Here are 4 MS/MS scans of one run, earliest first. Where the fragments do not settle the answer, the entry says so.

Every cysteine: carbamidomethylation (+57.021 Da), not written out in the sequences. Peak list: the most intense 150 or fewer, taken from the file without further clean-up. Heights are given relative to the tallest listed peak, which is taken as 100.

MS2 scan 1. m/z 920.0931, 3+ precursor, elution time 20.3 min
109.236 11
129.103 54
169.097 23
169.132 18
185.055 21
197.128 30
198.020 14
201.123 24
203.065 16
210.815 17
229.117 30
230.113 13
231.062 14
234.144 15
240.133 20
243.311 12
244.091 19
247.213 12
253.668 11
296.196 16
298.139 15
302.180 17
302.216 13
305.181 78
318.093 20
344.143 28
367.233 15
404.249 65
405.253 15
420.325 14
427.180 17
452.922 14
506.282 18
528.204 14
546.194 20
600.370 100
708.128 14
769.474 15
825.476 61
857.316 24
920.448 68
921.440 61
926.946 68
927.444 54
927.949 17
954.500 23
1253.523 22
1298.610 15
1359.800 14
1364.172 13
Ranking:
  IDDSDQTQPAEEKDNEDGPAPVVASK at M+3, probability 90%
Ions assigned: 129.103 is y1-H2O; 169.097 is internal-PA; 169.132 is internal-PV-CO; 185.055 is internal-DS-H2O; 197.128 is internal-PV; 201.123 is a2; 203.065 is internal-DS; 229.117 is b2; 230.113 is internal-QT; 234.144 is y2; 244.091 is internal-DQ; 296.196 is internal-PVV; 298.139 is internal-PAE; 305.181 is y3; 318.093 is internal-DDS; 344.143 is b3; 367.233 is internal-APVV; 404.249 is y4; 405.253 is y4 13C; 427.180 is internal-PAEE; 546.194 is b5; 600.370 is y6; 825.476 is y9; 926.946 is y18++; 927.444 is y18++ 13C; 927.949 is y18++ 13C2; 1298.610 is y13

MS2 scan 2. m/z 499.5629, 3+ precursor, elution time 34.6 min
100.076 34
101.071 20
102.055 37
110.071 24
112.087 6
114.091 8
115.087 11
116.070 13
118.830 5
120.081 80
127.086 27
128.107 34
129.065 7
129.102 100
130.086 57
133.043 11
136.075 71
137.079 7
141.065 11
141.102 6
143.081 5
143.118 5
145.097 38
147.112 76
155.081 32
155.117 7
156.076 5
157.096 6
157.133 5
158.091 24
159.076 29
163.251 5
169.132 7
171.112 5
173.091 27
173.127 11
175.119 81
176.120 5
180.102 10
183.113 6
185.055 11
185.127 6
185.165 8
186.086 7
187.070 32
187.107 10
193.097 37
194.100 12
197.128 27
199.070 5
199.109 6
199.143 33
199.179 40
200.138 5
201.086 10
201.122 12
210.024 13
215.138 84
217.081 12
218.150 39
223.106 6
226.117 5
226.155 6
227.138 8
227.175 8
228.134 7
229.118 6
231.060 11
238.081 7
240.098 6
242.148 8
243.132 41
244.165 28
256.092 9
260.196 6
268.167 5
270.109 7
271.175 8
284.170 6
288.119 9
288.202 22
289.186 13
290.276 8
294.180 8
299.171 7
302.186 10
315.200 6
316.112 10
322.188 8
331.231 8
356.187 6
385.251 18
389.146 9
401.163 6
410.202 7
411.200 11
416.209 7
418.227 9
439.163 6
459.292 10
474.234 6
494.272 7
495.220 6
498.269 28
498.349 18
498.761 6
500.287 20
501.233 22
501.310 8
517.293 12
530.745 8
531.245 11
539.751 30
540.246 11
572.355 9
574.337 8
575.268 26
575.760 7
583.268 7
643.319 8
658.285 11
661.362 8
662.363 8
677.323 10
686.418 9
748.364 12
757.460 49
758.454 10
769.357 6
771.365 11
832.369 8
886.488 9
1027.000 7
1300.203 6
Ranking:
  ATDAELM[+15.9949]ACVEAAK at M+1, probability 99%
Ions assigned: 102.055 is imm(E); 129.102 is y1-H2O; 130.086 is y1-NH3; 133.043 is imm(C(cam)); 145.097 is y3++; 147.112 is y1; 155.081 is b2-H2O; 173.091 is b2; 200.138 is y2-H2O; 201.122 is y2-NH3; 218.150 is y2; 270.109 is b3-H2O; 271.175 is y3-H2O; 288.119 is b3; 289.186 is y3; 418.227 is y4; 517.293 is y5; 583.268 is b6-H2O; 677.323 is y6; 748.364 is y7

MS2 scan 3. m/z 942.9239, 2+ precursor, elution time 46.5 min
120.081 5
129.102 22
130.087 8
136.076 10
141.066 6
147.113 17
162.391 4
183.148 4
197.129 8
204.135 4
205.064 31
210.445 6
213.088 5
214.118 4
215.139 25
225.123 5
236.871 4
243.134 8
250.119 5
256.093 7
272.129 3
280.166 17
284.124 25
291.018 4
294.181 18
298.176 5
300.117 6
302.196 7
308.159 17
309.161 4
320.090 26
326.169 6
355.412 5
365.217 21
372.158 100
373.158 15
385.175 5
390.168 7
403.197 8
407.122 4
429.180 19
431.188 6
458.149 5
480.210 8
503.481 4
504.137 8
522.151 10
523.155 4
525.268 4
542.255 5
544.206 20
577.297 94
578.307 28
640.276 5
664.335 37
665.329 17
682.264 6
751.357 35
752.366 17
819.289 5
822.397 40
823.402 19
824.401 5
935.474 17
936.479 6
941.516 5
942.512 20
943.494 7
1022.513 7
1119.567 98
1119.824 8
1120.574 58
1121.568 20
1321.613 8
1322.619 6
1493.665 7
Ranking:
  ELM[+15.9949]GDSDPSLASSPDAFK at M+2, probability 99%
Ions assigned: 120.081 is imm(F); 129.102 is y1-H2O; 130.087 is y1-NH3; 147.113 is y1; 205.064 is internal-M[+15.9949]G; 213.088 is internal-DP; 215.139 is a2; 225.123 is b2-H2O; 243.134 is b2; 280.166 is internal-PSL-H2O; 284.124 is internal-PDA; 294.181 is y2; 298.176 is internal-PSL; 300.117 is internal-SDP; 320.090 is internal-M[+15.9949]GD; 326.169 is b3-CH4SO; 365.217 is y3; 372.158 is b3-H2O; 373.158 is b3-H2O 13C; 390.168 is b3; 407.122 is internal-M[+15.9949]GDS; 429.180 is b4-H2O; 431.188 is internal-PDAF; 544.206 is b5-H2O; 577.297 is y5; 664.335 is y6; 751.357 is y7; 752.366 is y7 13C; 822.397 is y8; 823.402 is y8 13C; 824.401 is y8 13C2; 935.474 is y9; 936.479 is y9 13C; 1022.513 is y10; 1119.567 is y11; 1120.574 is y11 13C; 1121.568 is y11 13C2; 1321.613 is y13; 1322.619 is y13 13C; 1493.665 is y15

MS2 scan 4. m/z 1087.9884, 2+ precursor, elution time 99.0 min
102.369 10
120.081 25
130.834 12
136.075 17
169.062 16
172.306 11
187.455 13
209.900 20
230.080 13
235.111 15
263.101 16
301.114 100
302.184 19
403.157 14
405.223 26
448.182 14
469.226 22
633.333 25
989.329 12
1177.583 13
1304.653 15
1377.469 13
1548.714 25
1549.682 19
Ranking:
  GQDFIDEQDELSVLDFM[+15.9949]R at M+2, probability 40%
  GQDFIDEQ[+0.9840]DELSVLDFM[+15.9949]R at M+1, probability 10%
  something else, probability 50%
The extra dalton could be deamidation or an isotope peak.
Ions assigned (first sequence): 120.081 is imm(F); 169.062 is b2-NH3; 301.114 is b3; 405.223 is y3-CH4SO; 448.182 is b4; 469.226 is y3; 633.333 is y5-CH4SO; 1304.653 is y11-CH4SO; 1548.714 is y13-CH4SO

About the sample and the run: Sampled organism(s): Phaeodactylum tricornutum. 20 µg protein stacked in NuPAGE gel, in-gel trypsin digestion, tip-based strong cation exchange into 4 fractions, C18 desalting; nanoLC (Reprosil C18, 140 min gradient) on Q Exactive HF, data-dependent MS/MS. Sample details: strain: Pt1 CCMP2561; material: cells; time: 7 days. The protease used was trypsin. The fragmentation method was HCD, and the measurements were made on Q Exactive HF.